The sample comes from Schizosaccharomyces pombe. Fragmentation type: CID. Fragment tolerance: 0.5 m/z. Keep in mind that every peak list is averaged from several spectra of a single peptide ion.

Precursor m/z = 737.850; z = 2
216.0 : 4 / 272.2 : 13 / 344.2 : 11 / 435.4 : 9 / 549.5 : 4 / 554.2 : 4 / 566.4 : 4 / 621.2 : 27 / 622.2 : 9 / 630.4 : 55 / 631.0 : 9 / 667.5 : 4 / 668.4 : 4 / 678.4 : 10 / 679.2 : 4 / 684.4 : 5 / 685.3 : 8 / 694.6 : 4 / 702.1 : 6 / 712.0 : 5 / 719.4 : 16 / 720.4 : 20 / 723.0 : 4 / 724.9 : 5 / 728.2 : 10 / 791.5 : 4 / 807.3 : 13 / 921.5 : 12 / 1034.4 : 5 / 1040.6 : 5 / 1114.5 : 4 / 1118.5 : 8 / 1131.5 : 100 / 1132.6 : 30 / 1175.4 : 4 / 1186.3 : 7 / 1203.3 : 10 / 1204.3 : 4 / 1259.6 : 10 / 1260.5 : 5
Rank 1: SQQPLNEENYPR
Match confidence: 0.99
Other possibilities: nothing close
Modified residues: none | Chemical formula: C62H95N19O23 | Backbone bonds with an ion: 10 of 11
Interpreted peaks: 216.0 = b2, 272.2 = y2, 344.2 = b3, 435.4 = y3, 549.5 = y4, 554.2 = b5, 566.4 = y9 2+, 630.4 = y10 2+, 678.4 = y5, 694.6 = y11 2+, 807.3 = y6, 921.5 = y7, 1034.4 = y8, 1040.6 = b9, 1114.5 = y9-NH3, 1131.5 = y9, 1132.6 = y9 isotope, 1203.3 = b10, 1204.3 = b10 isotope, 1259.6 = y10, 1260.5 = y10 isotope